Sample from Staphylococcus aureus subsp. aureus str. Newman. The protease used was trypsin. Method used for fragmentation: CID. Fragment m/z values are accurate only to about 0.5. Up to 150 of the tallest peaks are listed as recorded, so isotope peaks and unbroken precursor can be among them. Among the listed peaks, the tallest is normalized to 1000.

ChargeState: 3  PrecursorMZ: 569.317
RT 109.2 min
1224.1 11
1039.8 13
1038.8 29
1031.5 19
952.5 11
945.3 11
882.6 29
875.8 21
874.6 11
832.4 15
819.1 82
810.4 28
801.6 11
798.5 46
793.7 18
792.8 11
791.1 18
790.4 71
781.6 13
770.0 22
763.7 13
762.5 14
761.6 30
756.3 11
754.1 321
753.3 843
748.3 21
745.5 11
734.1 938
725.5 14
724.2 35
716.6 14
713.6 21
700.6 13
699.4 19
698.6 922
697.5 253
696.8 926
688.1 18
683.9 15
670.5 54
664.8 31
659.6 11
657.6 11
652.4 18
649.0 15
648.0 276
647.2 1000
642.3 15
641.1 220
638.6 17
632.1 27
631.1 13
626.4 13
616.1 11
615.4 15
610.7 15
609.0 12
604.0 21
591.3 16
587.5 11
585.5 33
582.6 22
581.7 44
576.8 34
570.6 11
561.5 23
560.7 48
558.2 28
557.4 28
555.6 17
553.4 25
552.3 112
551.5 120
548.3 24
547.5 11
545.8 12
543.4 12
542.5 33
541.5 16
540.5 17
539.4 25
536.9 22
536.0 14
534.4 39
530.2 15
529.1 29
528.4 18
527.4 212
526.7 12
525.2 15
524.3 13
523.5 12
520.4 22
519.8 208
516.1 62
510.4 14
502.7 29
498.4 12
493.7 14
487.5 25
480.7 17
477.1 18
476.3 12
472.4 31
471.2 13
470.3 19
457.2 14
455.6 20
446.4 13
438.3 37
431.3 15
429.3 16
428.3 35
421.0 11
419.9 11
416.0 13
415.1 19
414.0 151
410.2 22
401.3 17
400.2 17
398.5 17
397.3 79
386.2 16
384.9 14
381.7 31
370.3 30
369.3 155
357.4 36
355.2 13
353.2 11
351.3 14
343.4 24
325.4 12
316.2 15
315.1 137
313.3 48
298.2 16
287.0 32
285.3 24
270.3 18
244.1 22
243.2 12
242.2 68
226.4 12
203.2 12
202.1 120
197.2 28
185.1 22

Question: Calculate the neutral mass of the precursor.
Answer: Neutral mass: 1704.929 Da; formula: (m/z − 1.00728) × 3.

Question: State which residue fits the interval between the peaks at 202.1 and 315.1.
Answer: The gap is 113.0, which matches leucine or isoleucine (L/I), residue mass 113.1.

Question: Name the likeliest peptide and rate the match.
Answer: SNLVMMGVLPLEFKK
How sure: firm, 99%

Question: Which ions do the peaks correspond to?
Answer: y11 2+ 647.2; y12 2+ 696.8; y13 2+ 753.3; b5-H2O 527.4; b4 414.0; b3 315.1; y4 551.5; b2 202.1; b4-NH3 397.3; y9 2+ 516.1; y6 761.6; y8 2+ 487.5; b2-NH3 185.1; b4 isotope 415.1; b5-H2O isotope 528.4; b4-NH3 isotope 398.5; y6 isotope 762.5

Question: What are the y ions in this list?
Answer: y4, y6, y8, y9, y11, y12 and y13.

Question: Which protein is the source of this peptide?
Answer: Aconitate hydratase A (acnA, P63433), residues 813 to 827.

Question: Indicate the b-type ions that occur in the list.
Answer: b2, b3 and b4.